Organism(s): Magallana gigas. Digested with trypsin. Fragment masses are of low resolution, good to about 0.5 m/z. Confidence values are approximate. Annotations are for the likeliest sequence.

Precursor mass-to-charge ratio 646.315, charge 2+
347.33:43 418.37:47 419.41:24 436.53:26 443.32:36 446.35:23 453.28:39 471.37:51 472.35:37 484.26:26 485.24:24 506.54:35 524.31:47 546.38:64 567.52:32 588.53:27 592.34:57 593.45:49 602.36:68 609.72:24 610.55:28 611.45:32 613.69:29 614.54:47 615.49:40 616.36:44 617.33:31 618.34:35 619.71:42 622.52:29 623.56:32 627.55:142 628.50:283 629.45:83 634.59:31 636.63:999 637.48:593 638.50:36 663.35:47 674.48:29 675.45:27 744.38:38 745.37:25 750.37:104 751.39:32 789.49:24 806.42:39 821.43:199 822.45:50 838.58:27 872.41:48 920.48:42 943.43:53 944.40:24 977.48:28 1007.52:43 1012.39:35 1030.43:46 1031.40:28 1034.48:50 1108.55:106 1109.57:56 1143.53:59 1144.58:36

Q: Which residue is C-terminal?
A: That is arginine (R).

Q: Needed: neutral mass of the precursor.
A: A neutral mass of 1290.615 Da follows from (m/z − 1.00728) × 2.

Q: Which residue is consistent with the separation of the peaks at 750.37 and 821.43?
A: Measured gap 71.06 versus residue mass 71.04: a match to alanine (A).

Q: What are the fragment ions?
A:
- 592.34: y5
- 663.35: y6
- 750.37: y7
- 821.43: y8
- 920.48: y9
- 977.48: y10
- 1034.48: y11
- 471.37: b6
- 453.28: b6-H2O
- 524.31: b7-H2O
- 611.45: b8-H2O
- 443.32: a6
- 751.39: y7+i
- 822.45: y8+i

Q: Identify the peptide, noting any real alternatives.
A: TGVGGVASASESNR
Match confidence: 99%

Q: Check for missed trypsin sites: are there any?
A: No missed cleavages.

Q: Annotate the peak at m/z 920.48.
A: m/z 920.48 is due to y9, that is, the last 9 residues (VASASESNR), charge 1+.